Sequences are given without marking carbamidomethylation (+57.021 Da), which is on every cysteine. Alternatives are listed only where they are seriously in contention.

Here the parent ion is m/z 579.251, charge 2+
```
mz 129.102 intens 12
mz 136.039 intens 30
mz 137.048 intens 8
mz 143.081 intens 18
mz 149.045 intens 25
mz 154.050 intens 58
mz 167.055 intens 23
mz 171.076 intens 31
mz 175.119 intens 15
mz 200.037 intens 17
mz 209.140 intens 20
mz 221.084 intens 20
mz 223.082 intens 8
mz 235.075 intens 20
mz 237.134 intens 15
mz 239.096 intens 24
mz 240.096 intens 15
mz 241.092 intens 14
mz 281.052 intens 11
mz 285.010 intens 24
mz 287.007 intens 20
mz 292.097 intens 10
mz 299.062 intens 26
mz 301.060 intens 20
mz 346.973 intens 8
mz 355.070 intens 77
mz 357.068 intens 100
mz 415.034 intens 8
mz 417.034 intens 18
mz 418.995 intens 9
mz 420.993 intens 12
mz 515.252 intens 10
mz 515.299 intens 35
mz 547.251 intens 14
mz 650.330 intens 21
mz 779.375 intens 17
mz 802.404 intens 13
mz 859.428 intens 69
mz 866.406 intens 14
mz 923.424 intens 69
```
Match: SM[+15.9949]GSETM[+15.9949]NIR 0.99
PTMs: oxidation on M2 and oxidation on M7
Chemical formula: C43H76N14O19S2
From protein: C2 domain protein, putative (EHI_015290, C4M0W7)
Organism: Entamoeba histolytica
Residues whose order the peaks leave open: S1-M2, T6-I9
Matched peaks: 859.428: y8-CH4SO | 923.424: y8 | 171.076: b2-CH4SO | 650.330: y5 | 235.075: b2 | 779.375: y6 | 175.119: y1 | 866.406: y7 | 547.251: precursor-CH4SO^2 | 802.404: y7-CH4SO | 292.097: b3

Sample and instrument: Origin (species): Entamoeba histolytica HM-1:IMSS. Sample conditions: strain: HM-1:IMSS; material: trophozoites; genotype: empty vector (pEhEx-HA mock); treatment: DSP crosslinking; medium: BIS medium; extract: anti-HA co-immunoprecipitation eluate. The proteins were cleaved with trypsin. Recorded on Orbitrap Fusion Lumos.